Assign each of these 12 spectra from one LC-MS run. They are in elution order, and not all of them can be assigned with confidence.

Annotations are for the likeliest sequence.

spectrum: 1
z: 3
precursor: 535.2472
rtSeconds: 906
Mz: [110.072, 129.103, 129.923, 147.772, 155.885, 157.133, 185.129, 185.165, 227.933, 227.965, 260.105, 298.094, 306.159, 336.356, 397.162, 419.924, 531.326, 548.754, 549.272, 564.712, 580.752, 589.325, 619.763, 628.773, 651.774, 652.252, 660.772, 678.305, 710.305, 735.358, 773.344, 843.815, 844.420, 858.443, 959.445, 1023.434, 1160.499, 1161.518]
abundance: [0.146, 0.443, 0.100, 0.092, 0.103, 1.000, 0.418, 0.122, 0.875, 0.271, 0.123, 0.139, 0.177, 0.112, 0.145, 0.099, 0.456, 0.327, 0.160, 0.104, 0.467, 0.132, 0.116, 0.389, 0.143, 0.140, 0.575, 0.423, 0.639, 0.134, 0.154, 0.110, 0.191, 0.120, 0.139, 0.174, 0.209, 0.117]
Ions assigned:
mz,ion
531.326,y4
1023.434,y8
1160.499,y9 +H
580.752,y9(2+)
660.772,y10(2+) +C(cam)
710.305,y11(2+) +V
185.129,b2 +AL
129.103,y1-H2O
844.420,y7-CH4SO
959.445,y8-CH4SO
548.754,y9-CH4SO(2+)
628.773,y10-CH4SO(2+)
652.252,y10-NH3(2+)
678.305,b6-H2O
157.133,a2
260.105,internal VC(cam)
110.072,Imm-H
Proposed peptide: ALVC(cam)HDDM(ox)DVREK, probability 90%
Calculated monoisotopic mass: 1602.7130 Da
Bond coverage: 5 of 12

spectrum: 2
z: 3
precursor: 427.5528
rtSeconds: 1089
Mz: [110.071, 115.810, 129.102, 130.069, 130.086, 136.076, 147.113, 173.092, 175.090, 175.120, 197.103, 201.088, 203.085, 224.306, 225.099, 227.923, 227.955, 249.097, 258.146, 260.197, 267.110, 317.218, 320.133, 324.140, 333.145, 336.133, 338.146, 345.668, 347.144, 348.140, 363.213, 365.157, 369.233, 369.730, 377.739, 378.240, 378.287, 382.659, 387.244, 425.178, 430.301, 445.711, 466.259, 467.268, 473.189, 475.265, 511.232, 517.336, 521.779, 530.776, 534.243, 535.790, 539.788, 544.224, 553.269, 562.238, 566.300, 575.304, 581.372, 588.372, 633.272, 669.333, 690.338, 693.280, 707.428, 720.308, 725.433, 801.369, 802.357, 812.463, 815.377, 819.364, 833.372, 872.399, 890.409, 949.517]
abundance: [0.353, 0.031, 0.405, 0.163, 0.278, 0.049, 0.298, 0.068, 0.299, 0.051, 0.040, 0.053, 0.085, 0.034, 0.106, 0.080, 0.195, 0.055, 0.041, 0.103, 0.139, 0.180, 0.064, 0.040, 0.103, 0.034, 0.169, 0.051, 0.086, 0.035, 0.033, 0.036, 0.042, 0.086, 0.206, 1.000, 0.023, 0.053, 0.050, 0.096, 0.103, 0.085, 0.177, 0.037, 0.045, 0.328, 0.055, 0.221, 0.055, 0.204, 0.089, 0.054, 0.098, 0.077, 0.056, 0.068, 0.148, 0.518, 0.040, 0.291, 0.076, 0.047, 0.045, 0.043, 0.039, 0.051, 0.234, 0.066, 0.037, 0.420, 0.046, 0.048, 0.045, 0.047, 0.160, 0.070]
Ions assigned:
mz,ion
147.113,y1 +K
260.197,y2 +L
317.218,y3 +G
430.301,y4 +L
517.336,y5 +S
588.372,y6 +A
725.433,y7 +H
812.463,y8 +S
949.517,y9 +H
475.265,y9(2+)
539.788,y10(2+) +E
575.304,y11(2+) +A
203.085,b2 +MA
693.280,b6
347.144,b6(2+)
382.659,b7(2+) +A
511.232,b10(2+) +SLG
129.102,y1-H2O
130.086,y1-NH3
707.428,y7-H2O
466.259,y9-H2O(2+)
530.776,y10-H2O(2+)
566.300,y11-H2O(2+)
175.090,a2
173.092,internal AE-CO
197.103,internal HS-CO
201.088,internal AE
225.099,internal HS
249.097,internal EH-H2O
258.146,internal SLG
267.110,internal EH
320.133,internal AEH-H2O
338.146,internal AEH
425.178,internal AEHS
110.071,Imm-H
Proposed peptide: MAEHSHASLGLK, probability 99%
Calculated monoisotopic mass: 1279.6343 Da
Bond coverage: 11 of 11

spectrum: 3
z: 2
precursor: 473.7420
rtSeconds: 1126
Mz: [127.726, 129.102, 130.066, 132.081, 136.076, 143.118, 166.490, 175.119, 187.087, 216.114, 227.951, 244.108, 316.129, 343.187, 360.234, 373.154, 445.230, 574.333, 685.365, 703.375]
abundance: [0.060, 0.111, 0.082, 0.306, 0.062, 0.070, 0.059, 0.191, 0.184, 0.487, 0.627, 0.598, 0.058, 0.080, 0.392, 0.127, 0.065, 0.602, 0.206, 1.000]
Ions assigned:
mz,ion
175.119,y1 +R
360.234,y3 +GK
574.333,y5 +VD
703.375,y6 +E
445.230,y7(2+) +W
244.108,b2 +GW
373.154,b3 +E
685.365,y6-H2O
343.187,y6-H2O(2+)
216.114,a2
316.129,internal WE
Proposed peptide: GWEVDGKR, probability 99%
Calculated monoisotopic mass: 945.4668 Da
Bond coverage: 5 of 7

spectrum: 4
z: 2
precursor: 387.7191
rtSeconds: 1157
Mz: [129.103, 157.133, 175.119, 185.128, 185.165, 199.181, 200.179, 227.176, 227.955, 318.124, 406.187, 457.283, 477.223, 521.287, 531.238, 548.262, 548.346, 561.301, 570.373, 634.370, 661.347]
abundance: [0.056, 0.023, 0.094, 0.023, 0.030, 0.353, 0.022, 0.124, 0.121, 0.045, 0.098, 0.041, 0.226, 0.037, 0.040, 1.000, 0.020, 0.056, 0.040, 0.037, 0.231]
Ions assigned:
mz,ion
175.119,y1 +R
406.187,y3 +AC(cam)
477.223,y4 +A
548.262,y5 +A
661.347,y6 +L
227.176,b2 +LL
318.124,y2-NH3
531.238,y5-NH3
199.181,a2
157.133,internal LA-CO
185.128,internal LA
Proposed peptide: LLAAAC(cam)R, probability 99%
Calculated monoisotopic mass: 773.4218 Da
Bond coverage: 5 of 6

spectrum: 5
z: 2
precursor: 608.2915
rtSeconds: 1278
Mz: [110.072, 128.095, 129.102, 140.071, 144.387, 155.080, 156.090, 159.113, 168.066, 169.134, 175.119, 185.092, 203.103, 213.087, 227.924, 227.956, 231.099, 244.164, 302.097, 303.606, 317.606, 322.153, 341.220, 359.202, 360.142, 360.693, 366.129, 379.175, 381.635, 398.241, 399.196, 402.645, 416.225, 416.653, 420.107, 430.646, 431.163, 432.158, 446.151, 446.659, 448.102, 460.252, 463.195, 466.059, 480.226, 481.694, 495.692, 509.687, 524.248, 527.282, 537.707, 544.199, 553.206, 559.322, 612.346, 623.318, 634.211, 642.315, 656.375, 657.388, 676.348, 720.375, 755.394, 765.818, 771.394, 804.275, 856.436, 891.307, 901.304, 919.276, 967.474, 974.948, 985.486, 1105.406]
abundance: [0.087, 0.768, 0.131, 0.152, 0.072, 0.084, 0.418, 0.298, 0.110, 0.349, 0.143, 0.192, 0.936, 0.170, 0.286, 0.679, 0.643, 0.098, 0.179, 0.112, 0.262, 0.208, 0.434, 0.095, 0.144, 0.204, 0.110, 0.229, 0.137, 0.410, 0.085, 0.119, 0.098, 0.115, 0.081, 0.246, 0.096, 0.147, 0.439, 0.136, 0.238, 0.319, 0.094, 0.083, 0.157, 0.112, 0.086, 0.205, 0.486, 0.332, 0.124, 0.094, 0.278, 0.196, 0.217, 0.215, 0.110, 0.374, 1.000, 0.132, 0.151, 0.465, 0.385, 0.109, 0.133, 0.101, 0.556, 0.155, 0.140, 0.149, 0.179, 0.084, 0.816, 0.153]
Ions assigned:
mz,ion
244.164,y2 +PK
341.220,y3 +P
398.241,y4 +G
527.282,y5 +E
642.315,y6 +D
755.394,y7 +L
856.436,y8 +T
985.486,y9 +E
231.099,b2 +TE
360.142,b3 +E
129.102,y1-H2O
967.474,y9-H2O
213.087,b2-H2O
203.103,a2
302.097,internal DEG
Proposed peptide: TEETLDEGPPK, probability 99%
Calculated monoisotopic mass: 1214.5667 Da
Bond coverage: 8 of 10

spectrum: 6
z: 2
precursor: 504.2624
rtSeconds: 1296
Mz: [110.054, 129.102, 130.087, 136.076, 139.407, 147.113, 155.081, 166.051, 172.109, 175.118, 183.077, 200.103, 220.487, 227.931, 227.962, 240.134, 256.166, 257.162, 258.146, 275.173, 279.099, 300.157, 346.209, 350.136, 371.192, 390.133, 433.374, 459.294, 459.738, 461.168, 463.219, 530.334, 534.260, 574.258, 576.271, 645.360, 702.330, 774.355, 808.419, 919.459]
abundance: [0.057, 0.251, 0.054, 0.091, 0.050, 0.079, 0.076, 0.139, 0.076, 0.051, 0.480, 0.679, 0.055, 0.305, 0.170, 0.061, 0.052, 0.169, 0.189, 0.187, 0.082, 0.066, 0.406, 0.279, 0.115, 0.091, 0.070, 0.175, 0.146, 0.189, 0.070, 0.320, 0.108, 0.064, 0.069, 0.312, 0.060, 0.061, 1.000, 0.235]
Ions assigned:
mz,ion
147.113,y1 +K
275.173,y2 +Q
346.209,y3 +A
459.294,y4 +L
530.334,y5 +A
645.360,y6 +D
808.419,y7 +Y
200.103,b2 +AQ
129.102,y1-H2O
130.087,y1-NH3
257.162,y2-H2O
258.146,y2-NH3
919.459,y8-NH3
459.738,y8-H2O(2+)
183.077,b2-NH3
461.168,b4-NH3
172.109,a2
256.166,internal ALA
279.099,internal YD
300.157,internal DAL
350.136,internal YDA
371.192,internal DALA
463.219,internal YDAL
136.076,Imm-Y
Proposed peptide: AQYDALAQK, probability 99%
Calculated monoisotopic mass: 1006.5084 Da
Bond coverage: 7 of 8

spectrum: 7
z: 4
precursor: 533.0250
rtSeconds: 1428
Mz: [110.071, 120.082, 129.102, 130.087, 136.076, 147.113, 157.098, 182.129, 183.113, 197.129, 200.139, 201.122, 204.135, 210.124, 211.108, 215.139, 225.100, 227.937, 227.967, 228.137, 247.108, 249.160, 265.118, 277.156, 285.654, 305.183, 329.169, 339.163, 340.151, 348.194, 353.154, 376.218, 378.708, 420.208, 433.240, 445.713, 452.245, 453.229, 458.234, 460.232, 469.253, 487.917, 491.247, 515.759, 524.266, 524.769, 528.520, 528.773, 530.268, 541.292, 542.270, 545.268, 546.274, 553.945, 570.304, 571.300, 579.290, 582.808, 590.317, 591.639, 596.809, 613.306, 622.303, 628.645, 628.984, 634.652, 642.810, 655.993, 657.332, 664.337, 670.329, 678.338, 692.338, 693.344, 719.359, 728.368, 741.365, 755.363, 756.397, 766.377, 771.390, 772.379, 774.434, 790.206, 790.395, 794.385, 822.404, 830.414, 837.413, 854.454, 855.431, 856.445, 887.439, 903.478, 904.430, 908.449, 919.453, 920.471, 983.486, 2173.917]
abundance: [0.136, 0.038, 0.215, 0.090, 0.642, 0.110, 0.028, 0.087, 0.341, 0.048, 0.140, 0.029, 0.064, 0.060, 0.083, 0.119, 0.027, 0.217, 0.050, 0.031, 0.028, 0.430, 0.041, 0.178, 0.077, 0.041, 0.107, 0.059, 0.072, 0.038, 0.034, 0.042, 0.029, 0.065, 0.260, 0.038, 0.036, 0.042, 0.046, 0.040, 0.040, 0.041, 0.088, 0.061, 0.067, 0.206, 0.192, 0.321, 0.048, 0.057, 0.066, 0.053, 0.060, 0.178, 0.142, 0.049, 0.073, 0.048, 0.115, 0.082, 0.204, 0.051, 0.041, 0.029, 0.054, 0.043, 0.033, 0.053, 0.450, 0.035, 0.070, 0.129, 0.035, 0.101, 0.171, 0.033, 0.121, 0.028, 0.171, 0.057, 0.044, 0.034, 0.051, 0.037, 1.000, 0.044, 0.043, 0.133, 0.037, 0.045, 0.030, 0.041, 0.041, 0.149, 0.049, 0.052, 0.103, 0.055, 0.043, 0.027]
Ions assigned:
mz,ion
147.113,y1 +K
204.135,y2 +G
305.183,y3 +T
376.218,y4 +A
433.240,y5 +G
570.304,y6 +H
285.654,y6(2+)
657.332,y7 +S
329.169,y7(2+)
756.397,y8 +V
378.708,y8(2+)
919.453,y9 +Y
460.232,y9(2+)
524.266,y10(2+) +Q
530.268,y15(3+)
830.414,y16(2+) +A
553.945,y16(3+)
591.639,y17(3+) +I
634.652,y18(3+) +E
228.137,b2 +QV
541.292,b5 +EIA
129.102,y1-H2O
130.087,y1-NH3
515.759,y10-NH3(2+)
579.290,y12-H2O(2+)
210.124,b2-H2O
211.108,b2-NH3
339.163,b3-H2O
340.151,b3-NH3
452.245,b4-H2O
453.229,b4-NH3
596.809,b11-H2O(2+)
678.338,b12-H2O(2+)
728.368,b13-NH3(2+)
771.390,b14-H2O(2+)
904.430,b17-NH3(2+)
983.486,b19-NH3(2+)
200.139,a2
528.520,precursor-H2O(4+)
528.773,precursor-NH3(4+)
225.100,internal SH
353.154,internal SHGA
110.071,Imm-H
136.076,Imm-Y
Proposed peptide: QVEIAQREGAQYVSHGATGK, probability 99%
Calculated monoisotopic mass: 2128.0661 Da
Bond coverage: 14 of 19
Probably co-isolated: YLAEVASGEK [z=2] - b2 277.156, b3 348.194, y4 420.208, y5 491.247, y6 590.317, y7 719.359, y8 790.395, y9 903.478

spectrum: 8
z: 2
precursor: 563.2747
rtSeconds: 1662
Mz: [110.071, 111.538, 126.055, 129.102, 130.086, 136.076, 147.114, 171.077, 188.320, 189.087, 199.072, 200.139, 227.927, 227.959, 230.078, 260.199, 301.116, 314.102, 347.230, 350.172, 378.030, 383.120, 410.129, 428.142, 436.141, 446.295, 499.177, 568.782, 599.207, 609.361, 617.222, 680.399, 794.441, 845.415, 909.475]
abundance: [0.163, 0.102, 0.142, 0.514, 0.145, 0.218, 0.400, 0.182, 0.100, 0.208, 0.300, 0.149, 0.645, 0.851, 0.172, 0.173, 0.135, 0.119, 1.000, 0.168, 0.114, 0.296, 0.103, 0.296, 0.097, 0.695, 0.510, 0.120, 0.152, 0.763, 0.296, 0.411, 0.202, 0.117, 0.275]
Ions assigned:
mz,ion
147.114,y1 +K
260.199,y2 +L
347.230,y3 +S
446.295,y4 +V
609.361,y5 +Y
680.399,y6 +A
794.441,y7 +N
909.475,y8 +D
129.102,y1-H2O
130.086,y1-NH3
199.072,b2-H2O
314.102,b3-H2O
428.142,b4-H2O
499.177,b5-H2O
189.087,a2
230.078,internal DN
301.116,internal DNA
350.172,internal YVS
136.076,Imm-Y
Proposed peptide: ESDNAYVSLK, probability 99%
Calculated monoisotopic mass: 1124.5350 Da
Bond coverage: 8 of 9

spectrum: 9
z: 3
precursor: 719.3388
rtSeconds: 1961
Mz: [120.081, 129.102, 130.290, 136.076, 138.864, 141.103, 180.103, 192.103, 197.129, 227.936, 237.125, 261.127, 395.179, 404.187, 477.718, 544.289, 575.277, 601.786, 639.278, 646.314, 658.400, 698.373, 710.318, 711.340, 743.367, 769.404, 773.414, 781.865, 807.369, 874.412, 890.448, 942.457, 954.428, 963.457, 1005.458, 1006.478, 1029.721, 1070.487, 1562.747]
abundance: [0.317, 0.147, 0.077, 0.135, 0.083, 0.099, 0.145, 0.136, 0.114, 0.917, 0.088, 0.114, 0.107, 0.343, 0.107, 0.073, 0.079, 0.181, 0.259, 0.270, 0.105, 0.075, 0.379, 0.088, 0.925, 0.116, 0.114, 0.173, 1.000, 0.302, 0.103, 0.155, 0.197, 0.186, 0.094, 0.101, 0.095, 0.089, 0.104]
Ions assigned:
mz,ion
639.278,y5
710.318,y6 +A
807.369,y7 +P
404.187,y7(2+)
954.428,y8 +F
477.718,y8(2+)
261.127,b2 +IM(ox)
658.400,b6
773.414,b7 +D
601.786,b11(2+)
874.412,b16(2+)
575.277,y5-CH4SO
646.314,y6-CH4SO
743.367,y7-CH4SO
395.179,y7-H2O(2+)
1005.458,y9-CH4SO
197.129,b2-CH4SO
120.081,Imm-F
Proposed peptide: IM(ox)GKVLDQGEDFPATEM(ox)SR, probability 90%
Calculated monoisotopic mass: 2154.9926 Da
Bond coverage: 8 of 18

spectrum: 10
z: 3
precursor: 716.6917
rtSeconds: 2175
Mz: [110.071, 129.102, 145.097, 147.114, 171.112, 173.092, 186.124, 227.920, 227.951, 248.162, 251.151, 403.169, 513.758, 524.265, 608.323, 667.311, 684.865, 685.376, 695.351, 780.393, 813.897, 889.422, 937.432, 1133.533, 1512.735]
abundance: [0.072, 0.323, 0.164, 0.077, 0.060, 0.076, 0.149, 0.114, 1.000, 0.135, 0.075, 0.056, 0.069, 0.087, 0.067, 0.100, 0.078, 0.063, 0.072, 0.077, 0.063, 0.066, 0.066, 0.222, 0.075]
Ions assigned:
mz,ion
147.114,y1 +K
248.162,y2 +T
524.265,y4 +FE
173.092,b2 +TA
667.311,b6
780.393,b7 +L
513.758,b9(2+) +VM(ox)
129.102,y1-H2O
145.097,a2
110.071,Imm-H
Proposed peptide: TANKDHLVM(ox)AYNHLFETK, probability 90%
Calculated monoisotopic mass: 2147.0470 Da
Bond coverage: 7 of 17

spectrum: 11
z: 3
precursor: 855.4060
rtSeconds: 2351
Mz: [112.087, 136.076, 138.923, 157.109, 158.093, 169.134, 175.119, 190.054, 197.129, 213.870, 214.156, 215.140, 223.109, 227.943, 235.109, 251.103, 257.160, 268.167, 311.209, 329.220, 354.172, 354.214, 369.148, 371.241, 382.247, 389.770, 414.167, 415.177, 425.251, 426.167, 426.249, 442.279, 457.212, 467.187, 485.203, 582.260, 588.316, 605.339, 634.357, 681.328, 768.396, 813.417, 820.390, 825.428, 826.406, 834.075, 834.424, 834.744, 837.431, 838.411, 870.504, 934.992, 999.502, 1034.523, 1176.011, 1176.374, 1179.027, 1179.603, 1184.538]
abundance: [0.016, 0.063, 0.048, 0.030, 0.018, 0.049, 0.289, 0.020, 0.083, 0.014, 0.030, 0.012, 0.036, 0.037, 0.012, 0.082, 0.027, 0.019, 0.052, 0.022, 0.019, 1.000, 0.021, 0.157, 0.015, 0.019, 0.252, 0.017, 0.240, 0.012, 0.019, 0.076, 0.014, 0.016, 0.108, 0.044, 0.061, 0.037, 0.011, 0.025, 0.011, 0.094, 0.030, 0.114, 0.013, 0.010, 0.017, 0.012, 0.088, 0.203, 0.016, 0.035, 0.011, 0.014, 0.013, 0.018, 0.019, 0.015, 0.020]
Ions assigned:
mz,ion
175.119,y1 +R
634.357,y5
934.992,y17(2+)
999.502,y18(2+) +E
190.054,b1 +(ac)-M(ox)
157.109,y1-H2O
158.093,y1-NH3
834.075,precursor-CH4SO(3+)
112.087,Imm-R-NH3
Proposed peptide: (ac)-M(ox)ETM(ox)EPGRAPQDLSEAIKETTR, probability 60%; another sequence or form, probability 40%

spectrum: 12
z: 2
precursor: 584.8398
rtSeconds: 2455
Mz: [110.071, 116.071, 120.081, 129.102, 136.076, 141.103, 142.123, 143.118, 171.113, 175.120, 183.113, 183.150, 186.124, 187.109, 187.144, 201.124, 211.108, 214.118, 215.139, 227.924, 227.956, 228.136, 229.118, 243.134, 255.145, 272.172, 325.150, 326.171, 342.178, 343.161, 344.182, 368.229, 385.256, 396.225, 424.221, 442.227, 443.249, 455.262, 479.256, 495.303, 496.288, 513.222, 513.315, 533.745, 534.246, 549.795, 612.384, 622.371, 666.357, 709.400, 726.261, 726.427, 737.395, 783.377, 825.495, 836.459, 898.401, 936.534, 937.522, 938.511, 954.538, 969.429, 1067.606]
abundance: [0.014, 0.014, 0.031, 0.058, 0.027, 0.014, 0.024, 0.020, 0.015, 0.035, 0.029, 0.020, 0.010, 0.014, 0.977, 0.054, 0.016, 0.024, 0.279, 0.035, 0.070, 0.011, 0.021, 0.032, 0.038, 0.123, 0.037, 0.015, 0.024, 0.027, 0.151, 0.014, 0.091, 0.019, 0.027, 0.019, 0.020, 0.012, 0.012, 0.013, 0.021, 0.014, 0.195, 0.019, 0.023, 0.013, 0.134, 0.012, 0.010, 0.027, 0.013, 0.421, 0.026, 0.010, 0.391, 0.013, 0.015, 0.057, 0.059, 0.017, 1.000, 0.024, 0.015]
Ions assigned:
mz,ion
175.120,y1 +R
272.172,y2 +P
385.256,y3 +L
513.315,y4 +Q
612.384,y5 +V
726.427,y6 +N
825.495,y7 +V
954.538,y8 +E
215.139,b2 +TI
344.182,b3 +E
443.249,b4 +V
255.145,y2-NH3
368.229,y3-NH3
495.303,y4-H2O
496.288,y4-NH3
709.400,y6-NH3
936.534,y8-H2O
326.171,b3-H2O
187.144,a2
186.124,internal VN-CO
201.124,internal EV-CO
211.108,internal EV-H2O
214.118,internal VN
228.136,internal VQ
229.118,internal EV
243.134,internal IE
325.150,internal EVN-H2O
342.178,internal NVQ
343.161,internal EVN
442.227,internal EVNV
455.262,internal NVQL
Proposed peptide: TIEVNVQLPR, probability 99%
Calculated monoisotopic mass: 1167.6612 Da
Bond coverage: 8 of 9

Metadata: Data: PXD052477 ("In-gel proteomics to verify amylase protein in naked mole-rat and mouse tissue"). The study covers Mus musculus and Heterocephalus glaber. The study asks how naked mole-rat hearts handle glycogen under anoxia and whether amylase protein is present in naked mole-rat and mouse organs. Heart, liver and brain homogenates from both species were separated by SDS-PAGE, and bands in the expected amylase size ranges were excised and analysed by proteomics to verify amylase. Experimental condition: extract: in-gel tryptic digest. The sample was digested using trypsin. These are HCD spectra acquired on Orbitrap Exploris 480.